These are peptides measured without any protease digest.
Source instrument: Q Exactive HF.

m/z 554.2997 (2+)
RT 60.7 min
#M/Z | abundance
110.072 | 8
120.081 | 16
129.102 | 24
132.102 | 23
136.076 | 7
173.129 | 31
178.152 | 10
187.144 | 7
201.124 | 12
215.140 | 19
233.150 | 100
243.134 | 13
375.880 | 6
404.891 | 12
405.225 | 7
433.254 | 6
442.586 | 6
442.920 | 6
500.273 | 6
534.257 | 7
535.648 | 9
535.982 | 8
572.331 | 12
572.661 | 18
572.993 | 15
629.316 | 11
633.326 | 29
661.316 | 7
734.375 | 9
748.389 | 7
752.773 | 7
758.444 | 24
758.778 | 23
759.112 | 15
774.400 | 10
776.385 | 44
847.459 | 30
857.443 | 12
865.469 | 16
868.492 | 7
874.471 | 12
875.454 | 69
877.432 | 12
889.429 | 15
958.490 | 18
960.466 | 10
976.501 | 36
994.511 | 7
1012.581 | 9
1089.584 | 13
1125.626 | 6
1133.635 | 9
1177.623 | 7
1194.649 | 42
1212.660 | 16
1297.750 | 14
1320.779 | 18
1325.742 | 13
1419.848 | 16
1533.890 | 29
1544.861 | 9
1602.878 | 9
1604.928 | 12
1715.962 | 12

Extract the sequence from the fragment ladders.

The neutral mass of the precursor (m/z 554.2997, 2+) is 1106.585 Da.

y ladder, starting at 19.018 for water plus a proton, read from the C-terminus:
y1 132.102: +113.084 = L/I
y2 233.150: +101.048 = T
y 865.469: +632.319 = an unresolved gap
y 994.511: +129.042 = E
Difference between MH+ and the last y ion: 113.08 = L/I

We read the b series from the N-terminus, starting from a proton (1.007):
b2 243.134: +242.127 = a gap that fits E + L/I, or K + N (order open)
b4 500.273: +257.139 = a gap that fits E + K, or R + T (order open)
b5 629.316: +129.043 = E
b6 776.385: +147.069 = F
b7 875.454: +99.069 = V
b8 976.501: +101.047 = T
From: last b ion; to: whole peptide (MH+ - H2O); difference: 113.08 = L/I

Reading, N- to C-terminus: LE{257.139}EFVTL (unresolved stretches are given as masses). L = Leu or Ile.

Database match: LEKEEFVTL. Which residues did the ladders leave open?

257.139 Da is KE, whose residues add up to 257.138.
Calculated mass 1106.586 Da; observed 1106.585 Da.

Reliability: 99%
Marked peaks:
mz,ion
132.10,y1
233.15,y2
865.47,y7
994.51,y8
243.13,b2
500.27,b4
629.32,b5
776.39,b6
875.45,b7
976.50,b8
847.46,y7-18
857.44,b7-18
958.49,b8-18
215.14,a2
748.39,a6
534.26,internal-KEEF
120.08,imm(F)